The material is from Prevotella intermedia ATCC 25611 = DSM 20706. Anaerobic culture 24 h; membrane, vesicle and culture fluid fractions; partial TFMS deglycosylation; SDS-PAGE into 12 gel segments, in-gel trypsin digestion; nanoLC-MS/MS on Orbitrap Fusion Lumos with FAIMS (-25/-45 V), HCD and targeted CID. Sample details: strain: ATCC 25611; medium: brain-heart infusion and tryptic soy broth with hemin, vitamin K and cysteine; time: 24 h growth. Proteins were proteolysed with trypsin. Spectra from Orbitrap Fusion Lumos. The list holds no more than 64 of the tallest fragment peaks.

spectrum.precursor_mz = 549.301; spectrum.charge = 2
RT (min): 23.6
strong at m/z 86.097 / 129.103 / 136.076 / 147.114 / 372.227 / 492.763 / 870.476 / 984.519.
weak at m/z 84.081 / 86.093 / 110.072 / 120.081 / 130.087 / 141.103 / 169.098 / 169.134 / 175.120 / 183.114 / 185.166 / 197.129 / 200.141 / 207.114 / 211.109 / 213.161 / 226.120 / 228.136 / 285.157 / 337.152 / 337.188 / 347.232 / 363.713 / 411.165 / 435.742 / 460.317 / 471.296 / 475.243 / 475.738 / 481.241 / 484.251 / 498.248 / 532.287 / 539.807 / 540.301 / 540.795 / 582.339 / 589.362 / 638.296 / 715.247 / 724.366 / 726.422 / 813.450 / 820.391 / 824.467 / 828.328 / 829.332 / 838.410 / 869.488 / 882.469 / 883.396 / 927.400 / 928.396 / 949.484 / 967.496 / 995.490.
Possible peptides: {"INGSHELSLK": 0.99}
Modifications: none | Theoretical neutral mass: 1096.5877 Da | Intensity explained: 62% | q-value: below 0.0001 | Observed mass: 1096.587 Da
Annotated peaks: {"y1": 147.11, "y3": 347.23, "y4": 460.32, "y5": 589.36, "y6": 726.42, "y6^2": 363.71, "y7": 813.45, "y8": 870.48, "y8^2": 435.74, "y9": 984.52, "y9^2": 492.76, "b2": 228.14, "b3": 285.16, "b6": 638.30, "b8": 838.41, "y1-H2O": 129.10, "y1-NH3": 130.09, "y9-NH3": 967.50, "y9-NH3^2": 484.25, "b2-NH3": 211.11, "a2": 200.14, "parent-H2O^2": 540.30, "parent-NH3^2": 540.80, "internal-GSHE": 411.17, "Imm-K-NH3": 84.08, "Imm-L/I": 86.10, "Imm-H": 110.07}